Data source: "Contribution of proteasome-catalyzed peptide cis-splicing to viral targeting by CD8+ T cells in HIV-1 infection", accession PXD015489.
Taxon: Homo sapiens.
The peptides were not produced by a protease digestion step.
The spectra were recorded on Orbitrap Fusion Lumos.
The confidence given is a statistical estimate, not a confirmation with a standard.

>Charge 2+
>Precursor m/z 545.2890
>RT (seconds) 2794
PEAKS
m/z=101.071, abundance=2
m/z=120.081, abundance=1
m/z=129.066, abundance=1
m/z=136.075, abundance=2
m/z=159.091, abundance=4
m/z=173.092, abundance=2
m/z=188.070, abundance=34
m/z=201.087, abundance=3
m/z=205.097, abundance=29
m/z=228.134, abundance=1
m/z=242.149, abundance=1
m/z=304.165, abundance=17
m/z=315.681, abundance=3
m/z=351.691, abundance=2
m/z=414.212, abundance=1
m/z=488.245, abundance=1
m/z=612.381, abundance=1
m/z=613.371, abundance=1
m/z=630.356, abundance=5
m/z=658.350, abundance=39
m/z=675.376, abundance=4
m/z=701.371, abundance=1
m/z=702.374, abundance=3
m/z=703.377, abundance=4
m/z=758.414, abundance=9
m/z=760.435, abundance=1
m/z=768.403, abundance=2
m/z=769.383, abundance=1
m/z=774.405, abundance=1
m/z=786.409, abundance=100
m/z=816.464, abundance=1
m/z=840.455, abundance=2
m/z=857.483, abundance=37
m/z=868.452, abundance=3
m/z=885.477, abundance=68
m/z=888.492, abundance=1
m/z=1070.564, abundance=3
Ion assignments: 205.097: y1, 304.165: y2, 703.377: y6, 488.245: b4, 658.350: b6, 786.409: b7, 885.477: b8, 414.212: y3-H2O, 768.403: b7-H2O, 769.383: b7-NH3, 868.452: b8-NH3, 630.356: a6, 758.414: a7, 857.483: a8, 228.134: internal-QV, 242.149: internal-IQ, 101.071: imm. Q, 159.091: imm. W
Match: RETTGIQVW
Estimated confidence: very high
Modified residues: none; Formula: C48H76N14O15; Calculated mass: 1088.5615 Da; Precursor error: +1.8 ppm; Matched intensity: 83%; Bond coverage: 5 of 8; Residues whose order the peaks leave open: R1-T3, G5-I6